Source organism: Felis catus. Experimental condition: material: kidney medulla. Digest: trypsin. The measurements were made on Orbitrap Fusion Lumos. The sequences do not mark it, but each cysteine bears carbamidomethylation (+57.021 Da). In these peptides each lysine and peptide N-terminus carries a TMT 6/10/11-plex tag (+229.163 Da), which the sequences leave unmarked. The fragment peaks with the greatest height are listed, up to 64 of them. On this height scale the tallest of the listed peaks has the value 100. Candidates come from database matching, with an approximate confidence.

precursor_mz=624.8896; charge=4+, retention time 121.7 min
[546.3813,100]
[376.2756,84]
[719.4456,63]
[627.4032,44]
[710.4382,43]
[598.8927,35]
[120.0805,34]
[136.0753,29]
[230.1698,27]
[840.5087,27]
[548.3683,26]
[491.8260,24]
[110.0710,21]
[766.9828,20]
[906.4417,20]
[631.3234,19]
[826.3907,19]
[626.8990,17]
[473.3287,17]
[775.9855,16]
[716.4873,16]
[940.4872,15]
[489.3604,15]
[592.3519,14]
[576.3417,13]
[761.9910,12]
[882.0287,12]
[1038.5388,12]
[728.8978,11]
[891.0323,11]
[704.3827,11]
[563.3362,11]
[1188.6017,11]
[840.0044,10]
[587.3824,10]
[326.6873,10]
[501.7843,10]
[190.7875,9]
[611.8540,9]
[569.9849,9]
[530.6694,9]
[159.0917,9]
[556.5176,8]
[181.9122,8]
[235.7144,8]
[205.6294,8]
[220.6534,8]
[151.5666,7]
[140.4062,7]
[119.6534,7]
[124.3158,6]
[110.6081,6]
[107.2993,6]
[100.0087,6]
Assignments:
230.1698	whole tag
376.2756	y1
489.3604	y2
491.8260	b5^2
546.3813	y3
548.3683	b6^2
598.8927	b7^2
627.4032	b8^2
710.4382	b10-H2O^2
716.4873	y5
719.4456	b10^2
766.9828	b11-H2O^2
775.9855	b11^2
840.5087	b12^2
882.0287	b13-H2O^2
891.0323	b13^2
Sequence: LKGPQITGPSLETGLGLK
Probability correct: 99%
Alternatives: none
PTMs: only the fixed ones; Chemical formula: C105[13C]12H201N24[15N]3O31; Monoisotopic mass: 2495.5295 Da; Mass error: -0.1 ppm; Neutral mass: 2495.529 Da; Stretches of unproven order: L1-Q5, P9-S10, G14-L15